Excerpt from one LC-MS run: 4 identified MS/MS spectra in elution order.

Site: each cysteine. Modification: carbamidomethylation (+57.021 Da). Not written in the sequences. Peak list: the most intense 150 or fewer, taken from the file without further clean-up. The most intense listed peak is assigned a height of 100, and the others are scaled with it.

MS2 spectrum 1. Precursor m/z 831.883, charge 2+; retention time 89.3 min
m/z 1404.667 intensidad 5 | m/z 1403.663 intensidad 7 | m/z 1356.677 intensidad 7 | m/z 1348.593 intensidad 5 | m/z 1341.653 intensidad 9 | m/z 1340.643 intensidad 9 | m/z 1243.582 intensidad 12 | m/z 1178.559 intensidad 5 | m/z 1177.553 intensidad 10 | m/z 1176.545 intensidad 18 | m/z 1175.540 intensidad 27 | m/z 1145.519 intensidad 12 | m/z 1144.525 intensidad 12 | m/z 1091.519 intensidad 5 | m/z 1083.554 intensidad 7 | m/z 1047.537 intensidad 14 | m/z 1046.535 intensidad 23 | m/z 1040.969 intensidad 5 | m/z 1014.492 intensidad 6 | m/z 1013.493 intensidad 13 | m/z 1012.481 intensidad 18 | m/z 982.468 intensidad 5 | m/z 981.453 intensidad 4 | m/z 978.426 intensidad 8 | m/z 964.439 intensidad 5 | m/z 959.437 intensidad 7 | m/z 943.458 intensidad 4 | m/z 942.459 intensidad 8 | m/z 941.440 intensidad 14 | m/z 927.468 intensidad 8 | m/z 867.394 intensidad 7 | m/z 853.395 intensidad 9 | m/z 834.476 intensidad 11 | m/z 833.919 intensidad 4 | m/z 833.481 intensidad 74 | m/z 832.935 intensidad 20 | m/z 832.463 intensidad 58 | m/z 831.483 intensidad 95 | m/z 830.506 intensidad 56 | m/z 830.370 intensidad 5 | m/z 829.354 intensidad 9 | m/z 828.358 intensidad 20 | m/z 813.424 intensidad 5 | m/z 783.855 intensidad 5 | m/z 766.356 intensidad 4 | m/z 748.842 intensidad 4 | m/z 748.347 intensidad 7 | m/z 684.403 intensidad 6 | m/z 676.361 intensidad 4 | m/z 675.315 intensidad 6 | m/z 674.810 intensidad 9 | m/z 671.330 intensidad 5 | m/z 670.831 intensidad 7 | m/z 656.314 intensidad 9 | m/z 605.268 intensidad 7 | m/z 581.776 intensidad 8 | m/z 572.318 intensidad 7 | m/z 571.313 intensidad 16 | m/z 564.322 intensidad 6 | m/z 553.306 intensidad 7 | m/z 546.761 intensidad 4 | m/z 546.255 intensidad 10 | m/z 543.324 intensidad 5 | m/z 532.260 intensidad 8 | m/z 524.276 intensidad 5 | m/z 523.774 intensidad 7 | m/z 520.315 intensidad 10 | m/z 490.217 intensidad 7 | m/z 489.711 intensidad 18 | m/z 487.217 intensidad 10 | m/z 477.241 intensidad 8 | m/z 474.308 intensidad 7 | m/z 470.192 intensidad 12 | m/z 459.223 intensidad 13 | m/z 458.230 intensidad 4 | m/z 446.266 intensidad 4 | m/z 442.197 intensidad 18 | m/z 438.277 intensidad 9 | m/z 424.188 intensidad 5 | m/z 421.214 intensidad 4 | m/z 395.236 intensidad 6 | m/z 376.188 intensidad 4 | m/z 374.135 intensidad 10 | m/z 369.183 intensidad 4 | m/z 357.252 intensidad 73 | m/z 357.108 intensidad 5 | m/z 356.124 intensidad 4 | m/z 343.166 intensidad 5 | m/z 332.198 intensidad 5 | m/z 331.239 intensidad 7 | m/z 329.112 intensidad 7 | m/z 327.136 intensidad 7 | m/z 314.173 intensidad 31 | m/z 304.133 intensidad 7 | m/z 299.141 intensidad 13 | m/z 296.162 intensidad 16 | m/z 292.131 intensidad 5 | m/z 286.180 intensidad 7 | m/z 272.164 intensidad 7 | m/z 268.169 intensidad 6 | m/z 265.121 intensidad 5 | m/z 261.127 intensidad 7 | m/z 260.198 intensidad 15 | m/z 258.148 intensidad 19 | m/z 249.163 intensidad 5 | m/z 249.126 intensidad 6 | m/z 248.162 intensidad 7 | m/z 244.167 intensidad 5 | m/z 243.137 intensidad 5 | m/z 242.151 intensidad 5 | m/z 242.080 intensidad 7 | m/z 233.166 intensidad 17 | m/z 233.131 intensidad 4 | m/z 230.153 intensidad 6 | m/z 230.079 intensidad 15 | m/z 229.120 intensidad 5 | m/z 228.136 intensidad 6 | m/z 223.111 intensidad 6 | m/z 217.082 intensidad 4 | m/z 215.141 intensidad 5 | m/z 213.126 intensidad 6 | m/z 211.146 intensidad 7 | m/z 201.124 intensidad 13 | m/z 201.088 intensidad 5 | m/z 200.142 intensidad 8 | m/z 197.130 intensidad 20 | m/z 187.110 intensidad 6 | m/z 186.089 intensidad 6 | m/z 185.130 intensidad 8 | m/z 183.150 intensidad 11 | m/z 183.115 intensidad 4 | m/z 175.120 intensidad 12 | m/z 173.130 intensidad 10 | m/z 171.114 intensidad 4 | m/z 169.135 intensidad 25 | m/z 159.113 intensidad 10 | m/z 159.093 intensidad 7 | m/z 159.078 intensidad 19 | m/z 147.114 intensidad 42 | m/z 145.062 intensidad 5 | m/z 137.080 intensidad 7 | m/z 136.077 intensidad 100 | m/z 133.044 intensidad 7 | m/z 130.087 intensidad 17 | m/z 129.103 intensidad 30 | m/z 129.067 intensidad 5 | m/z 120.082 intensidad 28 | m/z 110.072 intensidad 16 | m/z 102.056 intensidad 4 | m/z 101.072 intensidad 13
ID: GSDNIYALGDCTFTK with an M+1 precursor
Match confidence: firm
Ion assignments:
136.077	imm. Y
147.114	y1
129.103	y1-H2O
120.082	imm. F
1175.540	y10
828.358	y7
1176.545	y10 isotope
1012.481	y9
130.087	y1-NH3
941.440	y8
459.223	a5
1013.493	y9 isotope
470.192	b5-NH3
1177.553	y10 2nd isotope
487.217	b5
374.135	b4
829.354	y7 isotope
656.314	y5
133.044	imm. C(cam)
248.162	y2
242.080	b3-H2O
137.080	imm. Y isotope
395.236	y3
1014.492	y9 2nd isotope
230.153	y2-H2O
145.062	b2
1178.559	y10 3rd isotope
343.166	int(DNI)
242.151	int(ALG)
357.108	b4-NH3
356.124	b4-H2O

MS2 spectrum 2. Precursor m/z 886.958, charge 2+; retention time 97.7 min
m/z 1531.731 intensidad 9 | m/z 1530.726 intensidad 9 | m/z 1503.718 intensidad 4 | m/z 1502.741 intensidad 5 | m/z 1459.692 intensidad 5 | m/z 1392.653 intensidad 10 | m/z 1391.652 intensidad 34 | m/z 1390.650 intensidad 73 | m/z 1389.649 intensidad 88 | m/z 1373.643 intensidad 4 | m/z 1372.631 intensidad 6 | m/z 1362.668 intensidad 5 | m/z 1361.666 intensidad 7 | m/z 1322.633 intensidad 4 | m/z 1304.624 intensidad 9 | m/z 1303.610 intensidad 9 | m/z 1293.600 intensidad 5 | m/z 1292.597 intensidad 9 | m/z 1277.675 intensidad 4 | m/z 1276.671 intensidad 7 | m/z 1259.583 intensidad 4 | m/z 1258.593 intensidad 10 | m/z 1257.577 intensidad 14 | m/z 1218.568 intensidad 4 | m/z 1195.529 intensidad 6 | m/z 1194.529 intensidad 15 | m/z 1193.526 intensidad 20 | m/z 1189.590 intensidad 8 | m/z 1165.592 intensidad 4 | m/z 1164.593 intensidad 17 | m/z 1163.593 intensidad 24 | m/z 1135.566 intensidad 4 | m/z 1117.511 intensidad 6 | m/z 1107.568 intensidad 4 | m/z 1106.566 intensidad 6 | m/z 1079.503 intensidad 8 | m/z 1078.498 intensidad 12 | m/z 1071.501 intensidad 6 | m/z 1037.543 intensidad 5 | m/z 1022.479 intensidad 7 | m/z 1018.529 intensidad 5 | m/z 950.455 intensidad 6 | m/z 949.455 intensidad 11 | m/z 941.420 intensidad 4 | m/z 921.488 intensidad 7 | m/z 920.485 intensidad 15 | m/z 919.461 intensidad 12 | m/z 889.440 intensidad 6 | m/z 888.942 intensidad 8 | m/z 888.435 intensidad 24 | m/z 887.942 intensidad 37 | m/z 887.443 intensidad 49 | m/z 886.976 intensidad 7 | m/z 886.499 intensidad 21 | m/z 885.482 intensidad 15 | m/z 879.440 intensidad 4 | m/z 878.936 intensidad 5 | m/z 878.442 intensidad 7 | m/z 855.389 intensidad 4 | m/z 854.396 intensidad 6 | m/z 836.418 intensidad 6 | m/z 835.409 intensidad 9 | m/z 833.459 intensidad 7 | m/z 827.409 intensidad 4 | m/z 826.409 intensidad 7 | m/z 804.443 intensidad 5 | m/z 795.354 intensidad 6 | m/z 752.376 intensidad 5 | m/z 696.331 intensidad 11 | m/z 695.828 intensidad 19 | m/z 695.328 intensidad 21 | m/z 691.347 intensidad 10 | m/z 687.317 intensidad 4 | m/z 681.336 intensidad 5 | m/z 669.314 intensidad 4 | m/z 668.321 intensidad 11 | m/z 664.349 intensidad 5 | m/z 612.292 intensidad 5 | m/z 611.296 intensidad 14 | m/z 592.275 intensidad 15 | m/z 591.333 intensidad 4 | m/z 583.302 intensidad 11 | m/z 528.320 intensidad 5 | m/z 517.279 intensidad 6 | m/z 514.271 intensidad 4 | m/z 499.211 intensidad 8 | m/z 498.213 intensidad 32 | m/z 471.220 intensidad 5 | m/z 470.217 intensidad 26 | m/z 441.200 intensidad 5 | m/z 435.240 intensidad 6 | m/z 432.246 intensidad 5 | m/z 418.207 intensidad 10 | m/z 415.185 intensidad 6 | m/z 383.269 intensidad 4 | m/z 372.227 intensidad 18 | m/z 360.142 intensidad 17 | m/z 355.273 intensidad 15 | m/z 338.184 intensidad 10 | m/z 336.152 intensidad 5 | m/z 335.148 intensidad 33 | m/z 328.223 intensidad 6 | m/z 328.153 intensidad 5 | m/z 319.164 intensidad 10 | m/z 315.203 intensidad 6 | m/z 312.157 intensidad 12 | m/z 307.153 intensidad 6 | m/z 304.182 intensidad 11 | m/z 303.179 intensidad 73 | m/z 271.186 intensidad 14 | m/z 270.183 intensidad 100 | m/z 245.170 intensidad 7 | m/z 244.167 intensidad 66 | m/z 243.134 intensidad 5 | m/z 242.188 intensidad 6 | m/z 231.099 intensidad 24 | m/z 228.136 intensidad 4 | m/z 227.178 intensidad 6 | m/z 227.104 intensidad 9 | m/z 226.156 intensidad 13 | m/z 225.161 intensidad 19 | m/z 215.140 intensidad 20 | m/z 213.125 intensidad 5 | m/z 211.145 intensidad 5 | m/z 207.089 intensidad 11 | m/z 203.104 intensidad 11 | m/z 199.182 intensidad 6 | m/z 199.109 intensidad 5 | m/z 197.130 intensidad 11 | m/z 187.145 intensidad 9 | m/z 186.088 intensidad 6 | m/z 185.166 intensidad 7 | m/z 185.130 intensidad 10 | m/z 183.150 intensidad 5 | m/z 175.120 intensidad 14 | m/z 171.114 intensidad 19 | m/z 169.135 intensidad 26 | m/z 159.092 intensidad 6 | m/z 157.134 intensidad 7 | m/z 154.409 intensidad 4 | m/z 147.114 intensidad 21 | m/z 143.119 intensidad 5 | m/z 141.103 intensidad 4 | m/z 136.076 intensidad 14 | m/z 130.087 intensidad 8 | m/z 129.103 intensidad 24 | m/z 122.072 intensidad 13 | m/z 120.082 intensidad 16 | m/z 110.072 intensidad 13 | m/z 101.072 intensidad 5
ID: LGVIPVDENGNFVDQR with an M+1 precursor
Match confidence: firm
Ion assignments:
270.183	b3
1389.649	y12
303.179	y2
1390.650	y12 isotope
1391.652	y12 2nd isotope
695.328	y12 2+
1193.526	y10
171.114	b2
695.828	y12 2+ isotope
120.082	imm. F
355.273	a4
920.485	b9-NH3
1194.529	y10 isotope
175.120	y1
271.186	b3 isotope
312.157	int(PVD)
1078.498	y9
696.331	y12 2+ 2nd isotope
304.182	y2 isotope
949.455	y8
1392.653	y12 3rd isotope
418.207	y3
835.409	y7
1292.597	y11
1079.503	y9 isotope
921.488	b9-NH3 isotope
517.279	y4
1372.631	y12-NH3
950.455	y8 isotope
242.188	a3
1195.529	y10 2nd isotope
836.418	y7 isotope
1293.600	y11 isotope
143.119	a2
441.200	int(PVDE)
1502.741	y13
664.349	y5
101.072	imm. Q
383.269	b4
1373.643	y12-NH3 isotope

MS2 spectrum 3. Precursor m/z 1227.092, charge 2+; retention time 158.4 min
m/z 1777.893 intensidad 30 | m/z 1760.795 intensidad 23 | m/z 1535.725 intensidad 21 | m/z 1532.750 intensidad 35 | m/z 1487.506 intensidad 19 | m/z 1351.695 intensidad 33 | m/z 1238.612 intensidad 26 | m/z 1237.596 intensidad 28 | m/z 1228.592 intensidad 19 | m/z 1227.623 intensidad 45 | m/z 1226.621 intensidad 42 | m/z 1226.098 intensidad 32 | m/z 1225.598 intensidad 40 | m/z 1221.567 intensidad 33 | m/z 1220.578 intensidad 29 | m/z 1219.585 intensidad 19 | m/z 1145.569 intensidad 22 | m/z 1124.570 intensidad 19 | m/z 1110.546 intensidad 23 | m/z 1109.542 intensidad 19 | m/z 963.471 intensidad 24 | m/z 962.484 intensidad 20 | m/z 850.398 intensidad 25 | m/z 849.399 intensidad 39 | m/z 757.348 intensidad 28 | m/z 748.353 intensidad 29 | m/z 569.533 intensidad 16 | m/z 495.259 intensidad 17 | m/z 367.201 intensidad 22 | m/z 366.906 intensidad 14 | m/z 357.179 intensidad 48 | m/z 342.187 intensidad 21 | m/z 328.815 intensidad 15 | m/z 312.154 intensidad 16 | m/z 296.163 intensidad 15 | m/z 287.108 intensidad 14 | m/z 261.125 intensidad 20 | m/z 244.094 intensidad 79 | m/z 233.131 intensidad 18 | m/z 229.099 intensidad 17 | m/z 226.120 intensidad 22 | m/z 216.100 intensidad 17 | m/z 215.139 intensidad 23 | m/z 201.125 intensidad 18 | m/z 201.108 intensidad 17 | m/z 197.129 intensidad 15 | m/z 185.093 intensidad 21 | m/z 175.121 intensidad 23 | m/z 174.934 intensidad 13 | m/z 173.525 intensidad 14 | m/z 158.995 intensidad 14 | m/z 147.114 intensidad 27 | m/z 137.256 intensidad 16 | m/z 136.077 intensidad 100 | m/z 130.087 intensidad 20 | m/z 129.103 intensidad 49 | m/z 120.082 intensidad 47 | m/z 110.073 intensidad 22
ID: NELSDDPSELIQFLTDQQTEK with an M+3 precursor
Match confidence: good
Runners-up: NELSDDPSELIQ[Deamidated]FLTDQQTEK with an M+2 precursor [speculative]
Ion assignments for the first candidate:
244.094	b2
129.103	y1-H2O
357.179	b3
120.082	imm. F
1225.598	precursor 2+
849.399	y7
1226.098	precursor 2+ isotope
748.353	y6
1220.578	y10-NH3
147.114	y1
850.398	y7 isotope
130.087	y1-NH3
962.484	y8
216.100	a2

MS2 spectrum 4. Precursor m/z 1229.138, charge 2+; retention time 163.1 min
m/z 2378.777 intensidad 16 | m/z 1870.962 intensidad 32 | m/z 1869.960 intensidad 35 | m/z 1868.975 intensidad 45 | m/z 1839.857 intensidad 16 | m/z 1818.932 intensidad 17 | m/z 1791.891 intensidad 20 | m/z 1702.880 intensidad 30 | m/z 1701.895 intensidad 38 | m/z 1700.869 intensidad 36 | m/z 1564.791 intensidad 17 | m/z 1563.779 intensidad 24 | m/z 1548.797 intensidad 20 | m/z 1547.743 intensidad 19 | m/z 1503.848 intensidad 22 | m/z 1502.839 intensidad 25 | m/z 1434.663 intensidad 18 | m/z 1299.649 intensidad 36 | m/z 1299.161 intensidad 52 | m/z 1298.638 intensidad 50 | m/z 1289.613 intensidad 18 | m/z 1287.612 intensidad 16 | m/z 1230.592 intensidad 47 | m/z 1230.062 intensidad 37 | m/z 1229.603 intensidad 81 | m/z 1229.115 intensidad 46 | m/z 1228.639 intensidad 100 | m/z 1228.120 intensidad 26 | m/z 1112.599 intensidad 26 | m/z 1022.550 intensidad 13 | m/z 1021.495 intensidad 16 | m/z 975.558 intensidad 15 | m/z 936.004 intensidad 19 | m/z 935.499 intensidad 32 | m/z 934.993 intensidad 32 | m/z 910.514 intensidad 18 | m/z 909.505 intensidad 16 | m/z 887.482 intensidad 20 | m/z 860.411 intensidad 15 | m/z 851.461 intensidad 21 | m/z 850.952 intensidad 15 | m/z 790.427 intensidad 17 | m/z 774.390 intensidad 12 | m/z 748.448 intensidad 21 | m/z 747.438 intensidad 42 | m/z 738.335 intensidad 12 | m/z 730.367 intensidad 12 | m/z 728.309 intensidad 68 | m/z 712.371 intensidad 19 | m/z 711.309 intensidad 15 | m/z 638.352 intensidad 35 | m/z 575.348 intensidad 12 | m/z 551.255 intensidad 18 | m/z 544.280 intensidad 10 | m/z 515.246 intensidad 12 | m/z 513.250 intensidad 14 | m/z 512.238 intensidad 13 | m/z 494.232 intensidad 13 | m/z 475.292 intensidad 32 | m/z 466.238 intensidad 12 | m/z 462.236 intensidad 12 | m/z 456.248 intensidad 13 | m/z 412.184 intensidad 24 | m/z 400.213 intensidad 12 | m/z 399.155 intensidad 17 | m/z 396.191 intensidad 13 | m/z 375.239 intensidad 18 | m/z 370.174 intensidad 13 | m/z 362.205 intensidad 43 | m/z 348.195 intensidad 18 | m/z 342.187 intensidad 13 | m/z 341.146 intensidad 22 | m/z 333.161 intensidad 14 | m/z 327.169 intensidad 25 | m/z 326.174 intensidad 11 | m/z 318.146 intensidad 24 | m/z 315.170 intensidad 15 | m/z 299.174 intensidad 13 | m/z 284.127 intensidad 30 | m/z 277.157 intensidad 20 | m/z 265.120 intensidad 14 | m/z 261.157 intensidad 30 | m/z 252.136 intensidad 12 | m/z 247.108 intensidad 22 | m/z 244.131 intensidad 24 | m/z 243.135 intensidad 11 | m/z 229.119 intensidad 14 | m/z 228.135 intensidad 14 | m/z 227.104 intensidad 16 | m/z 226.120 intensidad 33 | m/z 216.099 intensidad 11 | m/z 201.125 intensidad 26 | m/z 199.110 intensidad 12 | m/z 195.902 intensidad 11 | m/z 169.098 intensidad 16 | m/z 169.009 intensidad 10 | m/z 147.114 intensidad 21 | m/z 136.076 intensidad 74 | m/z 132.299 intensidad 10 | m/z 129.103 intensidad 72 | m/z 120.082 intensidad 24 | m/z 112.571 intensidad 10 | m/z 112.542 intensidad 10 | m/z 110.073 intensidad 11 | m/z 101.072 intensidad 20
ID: YTASQIEN[Deamidated]IEHFLSAIYLTNK with an M+1 precursor
Match confidence: good
Ion assignments:
136.076	imm. Y
129.103	y1-H2O
362.205	y3
638.352	y5
475.292	y4
261.157	y2
120.082	imm. F
244.131	y2-NH3
318.146	b3-H2O
247.108	b2-H2O
147.114	y1
101.072	imm. Q
1547.743	b13
910.514	y8 isotope
348.195	int(FLS)
551.255	b5
1434.663	b12
1021.495	b9
909.505	y8
265.120	b2
110.073	imm. H

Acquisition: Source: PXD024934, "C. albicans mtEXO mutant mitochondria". Derived from Candida albicans. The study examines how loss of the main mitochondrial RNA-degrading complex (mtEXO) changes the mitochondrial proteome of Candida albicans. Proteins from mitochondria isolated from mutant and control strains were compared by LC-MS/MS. Sample details: material: isolated mitochondria; extract: FASP trypsin digest. The protein sample was treated with trypsin for digestion. Instrument and fragmentation method: LTQ Orbitrap Elite, HCD.